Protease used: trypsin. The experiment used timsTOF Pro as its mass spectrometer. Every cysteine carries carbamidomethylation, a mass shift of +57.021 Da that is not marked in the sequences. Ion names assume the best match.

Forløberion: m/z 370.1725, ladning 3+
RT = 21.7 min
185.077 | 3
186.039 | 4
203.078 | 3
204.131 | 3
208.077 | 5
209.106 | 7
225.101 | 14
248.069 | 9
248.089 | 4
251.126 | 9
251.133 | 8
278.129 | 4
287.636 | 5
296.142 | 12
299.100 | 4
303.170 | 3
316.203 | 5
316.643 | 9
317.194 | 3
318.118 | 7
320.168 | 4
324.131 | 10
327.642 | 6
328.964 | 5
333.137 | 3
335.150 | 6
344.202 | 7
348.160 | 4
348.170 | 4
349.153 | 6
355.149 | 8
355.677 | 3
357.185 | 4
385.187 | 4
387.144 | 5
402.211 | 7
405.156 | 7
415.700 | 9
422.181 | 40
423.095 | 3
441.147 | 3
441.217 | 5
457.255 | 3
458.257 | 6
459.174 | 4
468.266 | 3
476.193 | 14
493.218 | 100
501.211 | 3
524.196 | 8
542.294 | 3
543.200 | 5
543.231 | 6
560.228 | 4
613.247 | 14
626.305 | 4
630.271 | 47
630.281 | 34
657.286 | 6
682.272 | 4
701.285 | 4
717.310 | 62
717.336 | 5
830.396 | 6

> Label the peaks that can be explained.
y2 +CR 335.150, y3 +S 422.181, y4 +A 493.218, y5 +H 630.281, y6 +S 717.310, y7 +L 830.396, y7^2+ 415.700, y3-NH3 405.156, y4-NH3 476.193, y5-NH3 613.247, int(SH) 225.101, int(SC) 248.069

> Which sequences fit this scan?
#1 MFLSHASCR (confidence 0.99)

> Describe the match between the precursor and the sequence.
Calculation gives m/z 370.1724, hence an error of +0.3 ppm.

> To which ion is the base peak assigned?
The m/z 493.218 peak is y4, meaning the last 4 residues (ASCR), charge 1+.

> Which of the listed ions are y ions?
y2, y3, y4, y5, y6 and y7.